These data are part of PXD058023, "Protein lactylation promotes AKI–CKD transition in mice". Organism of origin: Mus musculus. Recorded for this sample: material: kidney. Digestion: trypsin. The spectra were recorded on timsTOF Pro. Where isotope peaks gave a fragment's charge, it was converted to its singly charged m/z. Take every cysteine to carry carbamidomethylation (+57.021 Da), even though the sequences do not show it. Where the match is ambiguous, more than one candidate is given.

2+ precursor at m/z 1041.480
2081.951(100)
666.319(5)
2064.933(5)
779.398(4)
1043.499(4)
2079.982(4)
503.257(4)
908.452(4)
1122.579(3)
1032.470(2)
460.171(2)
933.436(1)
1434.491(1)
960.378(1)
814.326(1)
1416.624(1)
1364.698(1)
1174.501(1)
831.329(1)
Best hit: SENEEELEK(hib)ELYQEAR 90%
Calculated monoisotopic mass: 2080.9437 Da
Bond coverage: 9 of 15
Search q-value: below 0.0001
From protein: Metaxin-1 (Mtx1, P47802)
Position in protein: 160-175
Species: Mus musculus
Neutral mass: 2080.945 Da
Order not fixed by the main ion series: S1-E2, N3-E4, Q13-R16
Assignments:
460.171 → b4
503.257 → y4
666.319 → y5
779.398 → y6
814.326 → b7-17
831.329 → b7
908.452 → y7
933.436 → y14(2+)
960.378 → b8
1032.470 → prec-18(2+)
1122.579 → y8
1174.501 → b9
1364.698 → y10
1416.624 → b11
2081.951 → prec